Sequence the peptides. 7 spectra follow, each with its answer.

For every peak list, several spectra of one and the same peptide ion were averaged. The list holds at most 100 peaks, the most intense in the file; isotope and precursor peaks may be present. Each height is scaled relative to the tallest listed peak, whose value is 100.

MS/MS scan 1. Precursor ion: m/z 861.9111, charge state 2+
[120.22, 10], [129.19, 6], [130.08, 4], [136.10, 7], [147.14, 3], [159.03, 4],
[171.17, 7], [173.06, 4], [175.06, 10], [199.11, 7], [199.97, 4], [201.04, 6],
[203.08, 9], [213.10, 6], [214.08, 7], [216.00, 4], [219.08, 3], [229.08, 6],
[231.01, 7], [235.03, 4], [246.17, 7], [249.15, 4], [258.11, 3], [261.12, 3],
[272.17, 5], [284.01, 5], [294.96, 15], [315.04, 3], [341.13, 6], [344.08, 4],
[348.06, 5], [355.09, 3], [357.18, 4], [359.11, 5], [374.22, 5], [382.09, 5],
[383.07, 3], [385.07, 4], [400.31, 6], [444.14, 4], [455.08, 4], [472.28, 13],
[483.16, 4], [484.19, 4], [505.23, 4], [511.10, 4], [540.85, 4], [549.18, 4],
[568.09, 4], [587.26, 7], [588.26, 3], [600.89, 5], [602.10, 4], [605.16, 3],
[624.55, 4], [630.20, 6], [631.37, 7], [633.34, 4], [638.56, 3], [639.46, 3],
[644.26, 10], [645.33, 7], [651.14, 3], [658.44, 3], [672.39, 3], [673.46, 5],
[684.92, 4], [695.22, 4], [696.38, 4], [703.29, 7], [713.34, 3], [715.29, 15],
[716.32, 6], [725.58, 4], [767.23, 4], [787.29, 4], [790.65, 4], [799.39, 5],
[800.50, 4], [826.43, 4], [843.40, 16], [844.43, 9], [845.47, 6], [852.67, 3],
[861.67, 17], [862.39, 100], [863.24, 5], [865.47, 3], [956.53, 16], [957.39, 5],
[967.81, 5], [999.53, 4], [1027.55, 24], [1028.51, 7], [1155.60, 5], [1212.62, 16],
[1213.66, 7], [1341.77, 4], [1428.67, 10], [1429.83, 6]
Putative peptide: M[+15.9949]M[+15.9949]SEGQALQAGDLIAR
Match probability: 0.99
Also possible: none
Marked peaks: 175.06 y1, 229.08 y2-17, 246.17 y2, 294.96 b2, 341.13 y3-18, 359.11 y3, 382.09 b3, 472.28 y4, 483.16 a4, 511.10 b4, 568.09 b5, 587.26 y5, 588.26 y5 iso1, 644.26 y6, 715.29 y7, 716.32 y7 iso1, 767.23 b7, 826.43 y8-17, 843.40 y8, 844.43 y8 iso1, 956.53 y9, 957.39 y9 iso1, 1027.55 y10, 1028.51 y10 iso1, 1155.60 y11, 1212.62 y12, 1213.66 y12 iso1, 1341.77 y13, 1428.67 y14, 1429.83 y14 iso1

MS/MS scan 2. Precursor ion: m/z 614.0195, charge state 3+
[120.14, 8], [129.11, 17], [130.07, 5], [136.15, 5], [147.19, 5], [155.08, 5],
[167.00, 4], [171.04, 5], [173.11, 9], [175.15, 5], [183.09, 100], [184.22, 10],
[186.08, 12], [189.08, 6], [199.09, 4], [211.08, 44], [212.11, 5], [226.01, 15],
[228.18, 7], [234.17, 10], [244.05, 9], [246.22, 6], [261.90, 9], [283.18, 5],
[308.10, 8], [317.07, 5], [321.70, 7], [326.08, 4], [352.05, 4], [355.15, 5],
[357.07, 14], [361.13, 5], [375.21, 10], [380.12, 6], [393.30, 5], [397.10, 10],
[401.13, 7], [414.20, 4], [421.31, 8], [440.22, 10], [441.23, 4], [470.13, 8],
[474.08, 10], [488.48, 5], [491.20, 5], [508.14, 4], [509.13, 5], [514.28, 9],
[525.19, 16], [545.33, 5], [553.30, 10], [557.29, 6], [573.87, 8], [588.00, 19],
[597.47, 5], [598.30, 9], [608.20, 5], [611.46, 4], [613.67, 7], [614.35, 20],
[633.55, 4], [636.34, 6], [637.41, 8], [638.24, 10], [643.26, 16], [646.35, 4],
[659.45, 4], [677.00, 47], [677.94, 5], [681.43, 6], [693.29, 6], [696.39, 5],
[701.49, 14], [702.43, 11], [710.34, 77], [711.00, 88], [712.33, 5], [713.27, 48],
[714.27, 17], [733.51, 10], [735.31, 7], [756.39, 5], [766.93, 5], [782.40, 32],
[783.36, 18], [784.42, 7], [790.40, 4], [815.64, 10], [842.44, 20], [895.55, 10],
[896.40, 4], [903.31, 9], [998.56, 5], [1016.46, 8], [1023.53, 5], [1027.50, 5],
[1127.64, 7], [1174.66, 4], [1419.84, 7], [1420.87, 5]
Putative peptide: PIPIPGAGNQITQLGHVK
Match probability: 0.99
Also possible: none
Marked peaks: 129.11 y1-18, 147.19 y1, 183.09 a2, 211.08 b2, 228.18 y2-18, 246.22 y2, 308.10 b3, 421.31 b4, 440.22 y4, 474.08 y14^3+, 553.30 y5, 557.29 b6-18, 598.30 y11^2+, 633.55 y12^2+, 646.35 b7, 681.43 y6, 710.34 y14^2+, 766.93 y15^2+, 782.40 y7, 783.36 y7 iso1, 815.64 y16^2+, 895.55 y8, 896.40 y8 iso1, 1023.53 y9, 1419.84 y14, 1420.87 y14 iso1

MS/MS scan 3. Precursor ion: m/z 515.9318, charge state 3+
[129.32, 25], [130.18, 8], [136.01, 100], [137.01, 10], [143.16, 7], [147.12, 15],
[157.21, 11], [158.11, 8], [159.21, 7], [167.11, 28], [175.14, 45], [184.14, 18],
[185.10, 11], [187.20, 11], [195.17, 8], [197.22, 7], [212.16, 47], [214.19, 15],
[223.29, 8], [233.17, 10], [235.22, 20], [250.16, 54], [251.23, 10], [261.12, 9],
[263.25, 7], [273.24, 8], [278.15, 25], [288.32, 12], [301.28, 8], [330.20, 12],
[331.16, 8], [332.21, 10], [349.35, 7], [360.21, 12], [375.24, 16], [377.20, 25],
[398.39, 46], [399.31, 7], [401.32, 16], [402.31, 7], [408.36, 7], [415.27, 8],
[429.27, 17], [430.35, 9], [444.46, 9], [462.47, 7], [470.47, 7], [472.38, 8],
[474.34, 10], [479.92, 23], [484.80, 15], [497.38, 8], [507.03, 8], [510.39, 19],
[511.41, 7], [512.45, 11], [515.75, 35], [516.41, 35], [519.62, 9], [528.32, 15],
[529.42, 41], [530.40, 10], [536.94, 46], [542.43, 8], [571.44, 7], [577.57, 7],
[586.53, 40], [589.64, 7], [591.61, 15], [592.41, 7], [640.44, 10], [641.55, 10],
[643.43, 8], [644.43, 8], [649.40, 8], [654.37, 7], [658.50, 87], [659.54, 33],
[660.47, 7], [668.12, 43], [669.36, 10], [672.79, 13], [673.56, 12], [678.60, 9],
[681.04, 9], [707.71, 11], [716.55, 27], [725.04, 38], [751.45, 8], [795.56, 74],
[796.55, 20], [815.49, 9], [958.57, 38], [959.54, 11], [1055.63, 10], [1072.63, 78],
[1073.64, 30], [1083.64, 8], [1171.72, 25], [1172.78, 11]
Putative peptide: PNYVNYHEQLLR
Match probability: 0.99
Also possible: none
Marked peaks: 136.01 immonium Y, 157.21 y1-18, 175.14 y1, 184.14 a2, 195.17 b2-17, 212.16 b2, 288.32 y2, 375.24 b3, 398.39 y6^2+, 401.32 y3, 474.34 b4, 479.92 y7^2+, 529.42 y4, 530.40 y4 iso1, 536.94 y8^2+, 577.57 y9-18^2+, 586.53 y9^2+, 640.44 y5-18, 658.50 y5, 659.54 y5 iso1, 668.12 y10^2+, 725.04 y11^2+, 751.45 b6, 795.56 y6, 796.55 y6 iso1, 958.57 y7, 959.54 y7 iso1, 1055.63 y8-17, 1072.63 y8, 1073.64 y8 iso1, 1171.72 y9, 1172.78 y9 iso1

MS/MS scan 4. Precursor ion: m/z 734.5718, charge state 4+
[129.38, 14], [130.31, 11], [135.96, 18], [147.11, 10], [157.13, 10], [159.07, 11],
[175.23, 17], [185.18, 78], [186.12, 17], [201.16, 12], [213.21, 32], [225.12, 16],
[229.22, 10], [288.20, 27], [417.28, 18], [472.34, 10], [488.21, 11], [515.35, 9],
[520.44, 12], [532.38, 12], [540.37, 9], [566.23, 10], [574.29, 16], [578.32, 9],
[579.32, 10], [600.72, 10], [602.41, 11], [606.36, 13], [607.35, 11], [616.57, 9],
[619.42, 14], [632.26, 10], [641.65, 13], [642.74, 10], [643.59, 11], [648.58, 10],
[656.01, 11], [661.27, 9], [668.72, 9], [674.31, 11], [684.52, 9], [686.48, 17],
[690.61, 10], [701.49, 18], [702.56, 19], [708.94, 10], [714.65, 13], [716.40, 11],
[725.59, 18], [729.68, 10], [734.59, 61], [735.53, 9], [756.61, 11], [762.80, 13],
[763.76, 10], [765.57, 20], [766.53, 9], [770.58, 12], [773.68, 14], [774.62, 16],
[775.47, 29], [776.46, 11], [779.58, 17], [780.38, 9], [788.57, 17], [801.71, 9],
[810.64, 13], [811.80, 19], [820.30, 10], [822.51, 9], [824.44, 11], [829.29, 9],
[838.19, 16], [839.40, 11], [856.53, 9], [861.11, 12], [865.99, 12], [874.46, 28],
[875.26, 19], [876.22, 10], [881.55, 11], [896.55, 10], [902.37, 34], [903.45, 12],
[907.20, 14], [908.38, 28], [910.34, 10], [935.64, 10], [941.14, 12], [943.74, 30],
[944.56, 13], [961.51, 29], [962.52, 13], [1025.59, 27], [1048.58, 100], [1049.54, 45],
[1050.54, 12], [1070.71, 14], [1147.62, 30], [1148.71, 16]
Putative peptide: LVEEDN[+0.9840]WYHFDDSHVSSVNEDEIR
Match probability: 0.98
Also possible: none
Marked peaks: 157.13 y1-18, 159.07 immonium W, 175.23 y1, 185.18 a2, 213.21 b2, 288.20 y2, 417.28 y3, 532.38 y4, 661.27 y5, 686.48 y12^2+, 725.59 b11^2+, 775.47 y6, 776.46 y6 iso1, 874.46 y7, 875.26 y7 iso1, 943.74 y16^2+, 961.51 y8, 962.52 y8 iso1, 1048.58 y9, 1049.54 y9 iso1, 1147.62 y10, 1148.71 y10 iso1

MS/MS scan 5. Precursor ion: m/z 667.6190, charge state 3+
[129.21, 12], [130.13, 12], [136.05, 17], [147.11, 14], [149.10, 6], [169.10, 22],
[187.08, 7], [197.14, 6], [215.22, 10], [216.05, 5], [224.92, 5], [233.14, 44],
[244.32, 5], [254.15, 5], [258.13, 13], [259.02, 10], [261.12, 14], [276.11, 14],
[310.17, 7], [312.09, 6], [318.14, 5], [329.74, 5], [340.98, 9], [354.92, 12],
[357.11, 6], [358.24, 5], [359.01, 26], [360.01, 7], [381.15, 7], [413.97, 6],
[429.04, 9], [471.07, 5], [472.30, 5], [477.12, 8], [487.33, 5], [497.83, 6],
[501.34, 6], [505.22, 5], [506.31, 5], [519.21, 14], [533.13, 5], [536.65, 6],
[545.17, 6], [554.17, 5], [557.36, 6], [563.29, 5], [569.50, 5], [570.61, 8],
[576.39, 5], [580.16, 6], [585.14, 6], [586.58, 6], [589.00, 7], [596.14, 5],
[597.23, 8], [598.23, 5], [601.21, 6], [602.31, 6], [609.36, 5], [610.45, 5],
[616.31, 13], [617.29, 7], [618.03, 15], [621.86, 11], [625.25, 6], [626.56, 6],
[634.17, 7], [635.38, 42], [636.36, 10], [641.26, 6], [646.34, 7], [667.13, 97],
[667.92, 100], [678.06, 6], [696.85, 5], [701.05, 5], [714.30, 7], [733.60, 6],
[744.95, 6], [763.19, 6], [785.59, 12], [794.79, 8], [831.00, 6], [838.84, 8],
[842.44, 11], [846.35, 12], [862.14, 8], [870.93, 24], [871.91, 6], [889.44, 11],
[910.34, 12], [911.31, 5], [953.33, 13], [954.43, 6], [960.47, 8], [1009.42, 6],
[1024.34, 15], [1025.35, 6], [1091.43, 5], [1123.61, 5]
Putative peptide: M[+15.9949]IGNSQTDEVM[+15.9949]EDKDEK
Match probability: 0.99
Also possible: none
Marked peaks: 147.11 y1, 233.14 a2, 258.13 y2-18, 261.12 b2, 276.11 y2, 318.14 b3, 505.22 y8^2+, 519.21 y4 or b5, 616.31 y5-18, 785.59 y13^2+, 842.44 y14^2+, 870.93 y15^2+, 910.34 y7, 911.31 y7 iso1, 1009.42 y8, 1091.43 b10

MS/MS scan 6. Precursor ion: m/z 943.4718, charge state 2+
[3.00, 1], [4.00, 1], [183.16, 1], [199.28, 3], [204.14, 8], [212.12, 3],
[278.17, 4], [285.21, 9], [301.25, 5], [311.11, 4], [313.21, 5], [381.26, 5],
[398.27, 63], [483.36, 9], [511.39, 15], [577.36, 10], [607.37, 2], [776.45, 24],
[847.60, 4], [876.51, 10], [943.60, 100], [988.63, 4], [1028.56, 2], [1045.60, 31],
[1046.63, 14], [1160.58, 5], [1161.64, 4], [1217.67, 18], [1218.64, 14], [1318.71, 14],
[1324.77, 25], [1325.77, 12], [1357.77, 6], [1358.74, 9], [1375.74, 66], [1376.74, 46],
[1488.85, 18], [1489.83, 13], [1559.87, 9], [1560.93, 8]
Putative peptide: PTQAIGTGDGIVAQNNSSR
Match probability: 0.99
Also possible: none
Marked peaks: 199.28 b2, 381.26 b4-17, 398.27 b4, 483.36 a5, 511.39 b5, 577.36 y5, 776.45 y7, 988.63 y9, 1028.56 y10-17, 1045.60 y10, 1046.63 y10 iso1, 1160.58 y11, 1217.67 y12, 1218.64 y12 iso1, 1318.71 y13, 1357.77 y14-18, 1358.74 y14-17, 1375.74 y14, 1376.74 y14 iso1, 1488.85 y15, 1489.83 y15 iso1, 1559.87 y16, 1560.93 y16 iso1

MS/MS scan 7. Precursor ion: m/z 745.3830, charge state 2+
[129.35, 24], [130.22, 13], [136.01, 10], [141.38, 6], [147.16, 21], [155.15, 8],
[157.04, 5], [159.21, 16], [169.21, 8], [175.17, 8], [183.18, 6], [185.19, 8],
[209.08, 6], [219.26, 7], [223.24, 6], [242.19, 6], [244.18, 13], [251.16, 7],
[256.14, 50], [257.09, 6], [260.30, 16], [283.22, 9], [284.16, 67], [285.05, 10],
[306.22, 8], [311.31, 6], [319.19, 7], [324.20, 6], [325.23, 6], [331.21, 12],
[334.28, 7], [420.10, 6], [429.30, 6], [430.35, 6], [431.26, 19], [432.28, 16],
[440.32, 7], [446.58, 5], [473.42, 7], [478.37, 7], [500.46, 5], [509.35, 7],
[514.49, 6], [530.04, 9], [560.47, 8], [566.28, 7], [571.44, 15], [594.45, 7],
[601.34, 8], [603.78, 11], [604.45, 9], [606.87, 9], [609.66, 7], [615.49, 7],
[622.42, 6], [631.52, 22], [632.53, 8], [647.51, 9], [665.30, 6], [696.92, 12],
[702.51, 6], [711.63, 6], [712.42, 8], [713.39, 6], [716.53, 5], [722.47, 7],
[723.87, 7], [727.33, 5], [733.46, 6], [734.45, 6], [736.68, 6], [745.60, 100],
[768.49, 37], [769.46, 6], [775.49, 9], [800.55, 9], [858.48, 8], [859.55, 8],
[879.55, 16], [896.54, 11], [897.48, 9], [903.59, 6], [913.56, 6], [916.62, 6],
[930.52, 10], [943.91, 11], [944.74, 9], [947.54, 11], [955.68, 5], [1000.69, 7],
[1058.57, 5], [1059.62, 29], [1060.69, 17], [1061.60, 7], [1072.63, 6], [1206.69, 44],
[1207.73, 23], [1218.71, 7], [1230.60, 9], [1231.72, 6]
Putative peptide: PWFYQHAQTALK
Match probability: 0.99
Also possible: none
Marked peaks: 136.01 immonium Y, 147.16 y1, 159.21 immonium W, 242.19 y2-18, 256.14 a2, 260.30 y2, 284.16 b2, 331.21 y3, 431.26 b3, 432.28 y4, 560.47 y5, 566.28 a4, 594.45 b4, 631.52 y6, 632.53 y6 iso1, 696.92 y11^2+, 722.47 b5, 736.68 prec-18^2+, 768.49 y7, 769.46 y7 iso1, 879.55 y8-17, 896.54 y8, 930.52 b7, 1058.57 b8, 1059.62 y9, 1060.69 y9 iso1, 1206.69 y10, 1207.73 y10 iso1, 1230.60 b10, 1231.72 b10 iso1

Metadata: The sample derives from Zea mays. Peptides were fragmented with HCD. Fragment tolerance: 0.5 m/z.